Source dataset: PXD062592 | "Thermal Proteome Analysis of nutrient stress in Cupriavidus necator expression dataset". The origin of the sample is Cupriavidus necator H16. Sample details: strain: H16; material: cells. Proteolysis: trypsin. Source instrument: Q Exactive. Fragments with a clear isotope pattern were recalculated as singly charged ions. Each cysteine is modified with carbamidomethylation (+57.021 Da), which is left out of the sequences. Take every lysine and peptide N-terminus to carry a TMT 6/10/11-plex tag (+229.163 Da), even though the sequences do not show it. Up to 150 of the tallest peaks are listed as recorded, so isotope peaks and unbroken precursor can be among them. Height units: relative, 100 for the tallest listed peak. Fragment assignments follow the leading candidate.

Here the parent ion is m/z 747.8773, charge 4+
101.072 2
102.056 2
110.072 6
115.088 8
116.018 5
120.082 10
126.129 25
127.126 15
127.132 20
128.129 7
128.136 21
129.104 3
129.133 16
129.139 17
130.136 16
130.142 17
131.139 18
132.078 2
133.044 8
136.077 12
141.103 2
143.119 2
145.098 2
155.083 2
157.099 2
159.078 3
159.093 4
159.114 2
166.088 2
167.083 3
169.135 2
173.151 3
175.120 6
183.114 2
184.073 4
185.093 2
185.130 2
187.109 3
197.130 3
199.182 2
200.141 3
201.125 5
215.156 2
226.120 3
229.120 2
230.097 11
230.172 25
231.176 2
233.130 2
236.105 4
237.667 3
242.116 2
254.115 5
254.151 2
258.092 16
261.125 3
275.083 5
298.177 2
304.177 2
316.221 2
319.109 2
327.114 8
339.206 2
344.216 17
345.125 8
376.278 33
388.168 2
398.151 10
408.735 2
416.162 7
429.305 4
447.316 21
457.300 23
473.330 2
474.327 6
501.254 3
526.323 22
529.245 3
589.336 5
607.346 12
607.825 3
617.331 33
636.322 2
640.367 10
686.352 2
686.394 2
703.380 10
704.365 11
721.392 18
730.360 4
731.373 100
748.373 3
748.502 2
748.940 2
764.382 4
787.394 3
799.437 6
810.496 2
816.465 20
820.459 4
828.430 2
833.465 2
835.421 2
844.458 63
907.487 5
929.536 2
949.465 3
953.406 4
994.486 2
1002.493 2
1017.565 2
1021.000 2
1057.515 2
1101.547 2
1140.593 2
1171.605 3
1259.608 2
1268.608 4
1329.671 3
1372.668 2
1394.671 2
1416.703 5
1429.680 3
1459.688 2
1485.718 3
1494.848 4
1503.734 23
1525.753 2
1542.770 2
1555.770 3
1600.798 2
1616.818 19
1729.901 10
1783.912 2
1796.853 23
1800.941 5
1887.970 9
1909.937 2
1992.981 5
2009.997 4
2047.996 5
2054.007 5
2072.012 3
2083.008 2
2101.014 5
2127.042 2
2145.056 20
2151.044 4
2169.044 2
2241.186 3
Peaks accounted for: 376.278 [y1 +K] | 447.316 [y2 +A] | 607.346 [y3 +C] | 304.177 [y3++] | 721.392 [y4 +N] | 820.459 [y5 +V] | 907.487 [y6 +S] | 1329.671 [y10] | 1416.703 [y11 +S] | 1503.734 [y12 +S] | 1616.818 [y13 +L] | 1729.901 [y14 +L] | 1800.941 [y15 +A] | 1887.970 [y16 +S] | 2047.996 [y17 +C] | 2145.056 [y18 +P] | 344.216 [b1 +N] | 457.300 [b2 +L] | 617.331 [b3 +C] | 731.373 [b4 +N] | 844.458 [b5 +I] | 1101.547 [b7 +PC] | 1259.608 [b9 +SA] | 1796.853 [b14] | 1909.937 [b15 +I] | 2169.044 [b18 +TAS] | 703.380 [y4-H2O] | 704.365 [y4-NH3] | 1485.718 [y12-H2O] | 1783.912 [y15-NH3] | 2127.042 [y18-H2O] | 1992.981 [b16-H2O] | 2151.044 [b18-H2O] | 316.221 [a1] | 429.305 [a2] | 589.336 [a3] | 816.465 [a5] | 159.078 [int(SA)] | 159.114 [int(SV-CO)] | 183.114 [int(LS-H2O)] | 185.130 [int(AL)] | 187.109 [int(SV)] | 201.125 [int(LS)] | 230.097 [int(PC-CO)] | 258.092 [int(PC)] | 275.083 [int(CN)] | 319.109 [int(CSA)] | 327.114 [int(PCS-H2O)] | 345.125 [int(PCS)] | 388.168 [int(LCN)] | 416.162 [int(PCSA)] | 501.254 [int(LCNI)] | 529.245 [int(PCSAL)] | 133.044 [C(cam) immonium] | 230.172 [whole tag] | 126.129 [reporter] | 127.126 [reporter] | 127.132 [reporter] | 128.129 [reporter] | 128.136 [reporter] | 129.133 [reporter] | 129.139 [reporter] | 130.136 [reporter] | 130.142 [reporter] | 131.139 [reporter] | 231.176 [whole tag isotope]
Sequence: NLCNIPCSALLSSDITASVNCAK plus a sodium ion in place of a proton (+21.982 Da), site not determined
Confidence in the match: high
Protein match: Lysozyme C (LYZ, P00698)